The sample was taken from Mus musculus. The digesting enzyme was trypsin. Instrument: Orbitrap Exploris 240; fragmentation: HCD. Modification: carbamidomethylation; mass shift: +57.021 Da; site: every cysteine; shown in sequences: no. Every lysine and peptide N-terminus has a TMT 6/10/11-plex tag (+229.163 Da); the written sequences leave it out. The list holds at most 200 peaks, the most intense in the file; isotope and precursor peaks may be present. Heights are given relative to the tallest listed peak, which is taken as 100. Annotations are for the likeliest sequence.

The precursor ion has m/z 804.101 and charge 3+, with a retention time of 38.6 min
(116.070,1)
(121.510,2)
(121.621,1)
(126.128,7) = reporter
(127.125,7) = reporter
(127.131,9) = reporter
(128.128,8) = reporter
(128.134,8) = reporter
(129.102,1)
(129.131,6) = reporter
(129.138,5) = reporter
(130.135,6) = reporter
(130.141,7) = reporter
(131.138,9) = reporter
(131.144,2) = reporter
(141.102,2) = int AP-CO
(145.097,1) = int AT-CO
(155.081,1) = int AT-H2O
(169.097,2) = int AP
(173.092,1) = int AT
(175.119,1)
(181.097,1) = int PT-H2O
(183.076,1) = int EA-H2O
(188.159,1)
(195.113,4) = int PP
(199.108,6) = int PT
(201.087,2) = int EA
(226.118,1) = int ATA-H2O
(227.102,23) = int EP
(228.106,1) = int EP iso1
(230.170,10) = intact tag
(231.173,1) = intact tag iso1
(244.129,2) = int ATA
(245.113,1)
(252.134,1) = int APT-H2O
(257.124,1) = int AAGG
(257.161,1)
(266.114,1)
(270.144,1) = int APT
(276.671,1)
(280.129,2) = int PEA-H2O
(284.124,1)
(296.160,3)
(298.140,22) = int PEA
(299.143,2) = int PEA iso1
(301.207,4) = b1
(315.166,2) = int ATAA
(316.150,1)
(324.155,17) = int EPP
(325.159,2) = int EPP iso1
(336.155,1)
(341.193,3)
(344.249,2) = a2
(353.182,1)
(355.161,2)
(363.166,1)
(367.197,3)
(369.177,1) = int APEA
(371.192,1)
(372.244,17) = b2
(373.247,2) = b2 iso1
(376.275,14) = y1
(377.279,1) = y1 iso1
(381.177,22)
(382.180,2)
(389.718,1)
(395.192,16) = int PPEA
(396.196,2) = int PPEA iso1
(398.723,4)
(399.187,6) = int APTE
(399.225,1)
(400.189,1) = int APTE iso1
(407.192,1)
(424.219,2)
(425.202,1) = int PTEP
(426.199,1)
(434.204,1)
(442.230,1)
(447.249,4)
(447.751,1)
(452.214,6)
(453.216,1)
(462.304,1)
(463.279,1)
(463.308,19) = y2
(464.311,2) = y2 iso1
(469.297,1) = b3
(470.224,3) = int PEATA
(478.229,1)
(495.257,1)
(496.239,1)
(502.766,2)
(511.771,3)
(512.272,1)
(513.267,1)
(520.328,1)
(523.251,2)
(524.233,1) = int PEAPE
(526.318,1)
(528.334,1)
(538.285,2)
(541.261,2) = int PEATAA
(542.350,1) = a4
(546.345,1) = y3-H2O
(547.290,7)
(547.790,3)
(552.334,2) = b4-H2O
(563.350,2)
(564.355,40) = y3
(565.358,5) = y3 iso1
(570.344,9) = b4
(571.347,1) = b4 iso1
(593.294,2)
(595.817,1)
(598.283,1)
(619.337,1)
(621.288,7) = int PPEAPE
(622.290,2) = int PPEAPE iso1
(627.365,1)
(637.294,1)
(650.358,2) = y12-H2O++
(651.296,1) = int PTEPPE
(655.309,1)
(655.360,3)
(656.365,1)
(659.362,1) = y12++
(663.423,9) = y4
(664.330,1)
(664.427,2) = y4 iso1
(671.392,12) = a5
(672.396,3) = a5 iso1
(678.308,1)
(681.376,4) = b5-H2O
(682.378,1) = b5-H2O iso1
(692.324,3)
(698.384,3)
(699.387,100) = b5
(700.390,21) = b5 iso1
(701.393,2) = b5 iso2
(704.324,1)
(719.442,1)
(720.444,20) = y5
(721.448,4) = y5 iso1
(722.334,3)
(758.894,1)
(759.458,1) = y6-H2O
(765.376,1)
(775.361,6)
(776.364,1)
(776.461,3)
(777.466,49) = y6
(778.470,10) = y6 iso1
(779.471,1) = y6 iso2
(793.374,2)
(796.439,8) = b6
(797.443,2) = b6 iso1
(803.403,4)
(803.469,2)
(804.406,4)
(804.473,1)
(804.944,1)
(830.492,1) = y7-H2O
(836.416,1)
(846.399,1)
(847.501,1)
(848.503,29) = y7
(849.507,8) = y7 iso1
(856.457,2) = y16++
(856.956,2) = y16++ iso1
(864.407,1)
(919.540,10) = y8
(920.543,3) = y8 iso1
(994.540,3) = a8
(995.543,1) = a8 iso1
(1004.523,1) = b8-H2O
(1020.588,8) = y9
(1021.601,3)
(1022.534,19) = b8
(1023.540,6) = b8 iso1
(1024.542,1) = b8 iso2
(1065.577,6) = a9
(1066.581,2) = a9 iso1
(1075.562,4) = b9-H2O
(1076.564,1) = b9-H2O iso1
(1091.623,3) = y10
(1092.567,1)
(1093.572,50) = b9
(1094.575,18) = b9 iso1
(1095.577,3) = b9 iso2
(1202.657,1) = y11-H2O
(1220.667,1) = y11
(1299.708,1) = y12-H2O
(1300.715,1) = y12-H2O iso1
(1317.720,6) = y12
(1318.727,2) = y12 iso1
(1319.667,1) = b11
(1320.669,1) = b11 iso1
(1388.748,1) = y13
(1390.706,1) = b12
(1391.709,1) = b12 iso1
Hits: {"AAPTEPPEAPEATAAGGVTSK": 0.99}
Modified residues: only the fixed ones; Protein's organism: Mus musculus; Observed mass: 2409.281 Da; Order not shown by the fragments: P7-E8